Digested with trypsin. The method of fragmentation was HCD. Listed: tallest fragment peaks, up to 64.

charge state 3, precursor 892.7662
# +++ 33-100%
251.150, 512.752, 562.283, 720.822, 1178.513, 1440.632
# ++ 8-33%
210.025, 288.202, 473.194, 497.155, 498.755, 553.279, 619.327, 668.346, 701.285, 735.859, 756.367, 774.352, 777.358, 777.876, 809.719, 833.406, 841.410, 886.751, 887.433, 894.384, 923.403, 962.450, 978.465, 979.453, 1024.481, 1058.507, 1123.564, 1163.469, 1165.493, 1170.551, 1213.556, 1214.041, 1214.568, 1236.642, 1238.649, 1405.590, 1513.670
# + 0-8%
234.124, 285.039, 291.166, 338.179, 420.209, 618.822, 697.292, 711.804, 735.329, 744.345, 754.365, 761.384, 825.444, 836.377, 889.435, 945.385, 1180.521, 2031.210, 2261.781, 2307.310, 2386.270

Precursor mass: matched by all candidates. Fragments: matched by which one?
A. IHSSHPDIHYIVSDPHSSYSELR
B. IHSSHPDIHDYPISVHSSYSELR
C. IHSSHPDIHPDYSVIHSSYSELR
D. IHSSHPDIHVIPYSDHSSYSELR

(D)

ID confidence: 0.99
What each peak is: 288.202 y2, 754.365 y6, 841.410 y7, 978.465 y8, 1180.521 y10, 1440.632 y12, 720.822 y12++, 777.358 y13++, 1213.556 y21++, 251.150 b2, 338.179 b3, 562.283 b5, 774.352 b7, 887.433 b8, 1024.481 b9, 512.752 b9++, 1123.564 b10, 1236.642 b11, 618.822 b11++, 553.279 b10-H2O++, 886.751 parent-H2O+++